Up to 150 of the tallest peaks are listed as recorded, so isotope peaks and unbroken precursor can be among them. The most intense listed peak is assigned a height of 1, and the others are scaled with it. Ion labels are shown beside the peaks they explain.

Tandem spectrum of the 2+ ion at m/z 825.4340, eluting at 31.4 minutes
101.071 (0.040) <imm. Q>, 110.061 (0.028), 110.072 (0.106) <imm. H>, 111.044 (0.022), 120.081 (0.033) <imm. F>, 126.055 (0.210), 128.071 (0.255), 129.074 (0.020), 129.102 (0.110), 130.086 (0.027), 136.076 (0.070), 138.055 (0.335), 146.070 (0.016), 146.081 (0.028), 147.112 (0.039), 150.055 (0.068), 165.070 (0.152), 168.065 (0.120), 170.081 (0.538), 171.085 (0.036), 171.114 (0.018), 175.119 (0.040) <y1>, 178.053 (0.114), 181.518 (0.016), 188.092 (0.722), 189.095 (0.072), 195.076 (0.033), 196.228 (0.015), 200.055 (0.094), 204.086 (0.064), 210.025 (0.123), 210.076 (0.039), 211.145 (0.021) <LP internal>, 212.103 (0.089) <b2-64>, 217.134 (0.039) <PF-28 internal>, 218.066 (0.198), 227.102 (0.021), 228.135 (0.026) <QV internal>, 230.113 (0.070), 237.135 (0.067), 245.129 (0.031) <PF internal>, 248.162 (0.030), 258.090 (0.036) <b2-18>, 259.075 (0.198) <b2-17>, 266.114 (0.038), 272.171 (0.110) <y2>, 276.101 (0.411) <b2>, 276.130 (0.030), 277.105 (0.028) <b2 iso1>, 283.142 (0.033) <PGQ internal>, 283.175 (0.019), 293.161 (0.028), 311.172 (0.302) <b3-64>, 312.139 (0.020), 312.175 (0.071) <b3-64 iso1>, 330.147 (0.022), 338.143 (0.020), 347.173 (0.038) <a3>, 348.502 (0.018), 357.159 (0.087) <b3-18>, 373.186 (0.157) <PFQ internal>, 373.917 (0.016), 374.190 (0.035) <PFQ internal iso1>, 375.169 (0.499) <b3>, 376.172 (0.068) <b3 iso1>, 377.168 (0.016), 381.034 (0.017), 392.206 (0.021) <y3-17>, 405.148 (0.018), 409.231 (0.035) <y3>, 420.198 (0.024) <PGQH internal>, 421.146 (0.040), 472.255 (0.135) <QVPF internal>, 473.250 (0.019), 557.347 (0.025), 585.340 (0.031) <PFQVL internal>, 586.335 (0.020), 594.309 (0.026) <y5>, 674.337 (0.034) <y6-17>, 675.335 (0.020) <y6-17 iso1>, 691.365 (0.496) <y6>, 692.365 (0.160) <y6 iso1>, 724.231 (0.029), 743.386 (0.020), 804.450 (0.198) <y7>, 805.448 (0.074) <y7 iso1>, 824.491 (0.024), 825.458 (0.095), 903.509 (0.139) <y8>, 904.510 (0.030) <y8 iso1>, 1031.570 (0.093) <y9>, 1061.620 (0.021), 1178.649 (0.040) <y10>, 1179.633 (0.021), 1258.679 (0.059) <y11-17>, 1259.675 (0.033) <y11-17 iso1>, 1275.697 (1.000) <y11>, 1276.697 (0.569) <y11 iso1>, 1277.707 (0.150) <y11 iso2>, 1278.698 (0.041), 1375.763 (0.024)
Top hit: M[Oxidation]QVPFQVLPGQHPR (prob. 99%)
Chemical formula: C74H116N22O19S; Error: +1.6 ppm; Cleavages seen: 11 of 13; Taxon: Homo sapiens; Precursor neutral mass: 1648.853 Da

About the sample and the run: The analysed material came from Homo sapiens. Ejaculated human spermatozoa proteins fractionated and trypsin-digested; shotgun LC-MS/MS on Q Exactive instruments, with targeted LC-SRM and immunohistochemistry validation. Enzyme used for proteolysis: trypsin. Precursors were fragmented using HCD.